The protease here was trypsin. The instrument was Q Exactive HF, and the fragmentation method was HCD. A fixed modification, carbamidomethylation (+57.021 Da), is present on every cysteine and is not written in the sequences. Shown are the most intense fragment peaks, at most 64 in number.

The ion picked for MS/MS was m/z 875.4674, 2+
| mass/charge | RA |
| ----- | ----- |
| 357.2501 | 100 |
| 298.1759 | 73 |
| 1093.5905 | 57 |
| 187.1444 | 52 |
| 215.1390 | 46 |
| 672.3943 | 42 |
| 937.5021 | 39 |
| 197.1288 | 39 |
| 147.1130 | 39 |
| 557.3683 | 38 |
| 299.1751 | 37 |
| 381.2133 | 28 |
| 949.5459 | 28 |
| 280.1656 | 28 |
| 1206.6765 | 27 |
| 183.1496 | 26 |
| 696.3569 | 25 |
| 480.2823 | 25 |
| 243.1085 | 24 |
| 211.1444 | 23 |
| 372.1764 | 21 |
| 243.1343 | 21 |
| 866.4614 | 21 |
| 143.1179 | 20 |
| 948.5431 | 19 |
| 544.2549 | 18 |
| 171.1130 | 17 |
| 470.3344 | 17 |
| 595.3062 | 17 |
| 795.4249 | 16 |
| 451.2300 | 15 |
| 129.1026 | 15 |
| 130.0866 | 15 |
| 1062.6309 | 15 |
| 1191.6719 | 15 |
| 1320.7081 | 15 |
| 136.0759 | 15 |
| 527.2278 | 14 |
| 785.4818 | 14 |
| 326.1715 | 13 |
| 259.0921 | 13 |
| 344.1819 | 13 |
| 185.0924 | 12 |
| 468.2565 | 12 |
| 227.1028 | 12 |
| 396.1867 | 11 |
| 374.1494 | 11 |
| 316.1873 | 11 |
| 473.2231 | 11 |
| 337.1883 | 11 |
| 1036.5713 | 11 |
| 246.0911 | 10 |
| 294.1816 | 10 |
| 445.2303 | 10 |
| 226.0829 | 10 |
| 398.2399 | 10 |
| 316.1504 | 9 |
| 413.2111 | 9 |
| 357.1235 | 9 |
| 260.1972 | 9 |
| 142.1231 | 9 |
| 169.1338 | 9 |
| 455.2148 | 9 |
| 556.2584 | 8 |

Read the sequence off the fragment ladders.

Precursor at m/z 875.4674 and 2+, hence neutral mass 1748.920 Da.

Stepping through the y ions from the C-terminus, beginning from water plus a proton (19.018):
y1 147.1130: +128.0952 = K
y2 294.1816: +147.0686 = F
y3 381.2133: +87.0317 = S
y4 480.2823: +99.0690 = V
y5 595.3062: +115.0239 = D
y6 696.3569: +101.0507 = T
y7 795.4249: +99.0680 = V
y8 866.4614: +71.0365 = A
y9 937.5021: +71.0407 = A
y10 1036.5713: +99.0692 = V
y11 1093.5905: +57.0192 = G
y12 1206.6765: +113.0860 = L/I
The gap from the last y ion to the whole peptide (MH+) is 543.25, which corresponds to a stretch of undetermined residues

Reading from the N-terminal end, the b series starts at a proton (1.007):
b2 171.1130: +170.1057 = tentatively A + V, or G + L/I, order unknown
b3 299.1751: +128.0621 = Q
b4 413.2111: +114.0360 = N
b5 544.2549: +131.0438 = M

So far the sequence reads <170.1057>QNMLGVAAVTDVSFK, with masses in place of the unread parts. I and L are not distinguished.

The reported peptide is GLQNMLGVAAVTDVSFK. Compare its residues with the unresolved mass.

GL accounts for the 170.1057 gap (calc. 170.106).
The peptide's calculated mass is 1748.913 Da.

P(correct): 99%
Annotated peaks: 1093.5905 [y11] | 937.5021 [y9] | 147.1130 [y1] | 299.1751 [b3] | 381.2133 [y3] | 1206.6765 [y12] | 696.3569 [y6] | 480.2823 [y4] | 866.4614 [y8] | 143.1179 [a2] | 544.2549 [b5] | 171.1130 [b2] | 595.3062 [y5] | 795.4249 [y7] | 129.1026 [y1-H2O] | 130.0866 [y1-NH3] | 527.2278 [b5-NH3] | 396.1867 [b4-NH3] | 374.1494 [int(QNM)] | 1036.5713 [y10] | 294.1816 [y2] | 316.1504 [int(VTD)] | 413.2111 [b4]